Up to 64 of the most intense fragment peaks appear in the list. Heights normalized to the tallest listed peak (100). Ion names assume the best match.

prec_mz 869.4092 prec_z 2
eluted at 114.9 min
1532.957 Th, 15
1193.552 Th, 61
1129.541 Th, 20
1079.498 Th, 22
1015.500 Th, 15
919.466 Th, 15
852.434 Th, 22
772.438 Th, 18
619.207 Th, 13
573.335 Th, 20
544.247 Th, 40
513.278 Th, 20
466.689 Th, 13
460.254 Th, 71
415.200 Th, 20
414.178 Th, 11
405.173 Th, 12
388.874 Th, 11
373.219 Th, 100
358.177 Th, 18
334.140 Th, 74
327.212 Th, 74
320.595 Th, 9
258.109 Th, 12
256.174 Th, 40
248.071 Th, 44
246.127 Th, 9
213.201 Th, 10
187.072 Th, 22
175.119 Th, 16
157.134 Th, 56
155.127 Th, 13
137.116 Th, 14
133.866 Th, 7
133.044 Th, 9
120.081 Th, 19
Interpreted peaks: 133.04 -> imm. C(cam) | 157.13 -> a2 | 175.12 -> y1 | 248.07 -> int. SC[Carbamidomethyl] | 373.22 -> y3 | 414.18 -> b4-H2O | 460.25 -> y4 | 573.34 -> y5 | 772.44 -> y7 | 919.47 -> y8 | 1015.50 -> y9-CH4SO | 1079.50 -> y9 | 1129.54 -> y10-CH4SO | 1193.55 -> y10
Possible peptides: {"AISC[Carbamidomethyl]LNC[Carbamidomethyl]M[Oxidation]AQLSPTR": "99%"}
Mods: carbamidomethylation on C4, carbamidomethylation on C7 and oxidation on M8
Intensity explained: 50%
Protein match: Wolframin (WFS1, O76024)
Precursor neutral mass: 1736.804 Da
Stretches of unproven order: A1-L5, A9-Q10, P13-T14

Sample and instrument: Sample organism: Homo sapiens. Sample conditions: material: eutopic endometrial stromal cells; clinical group: control (no endometriosis); method: SILAC spike-in standard, Q Exactive LC-MS/MS. The peptides come from proteins digested with trypsin. The spectra were recorded with HCD fragmentation.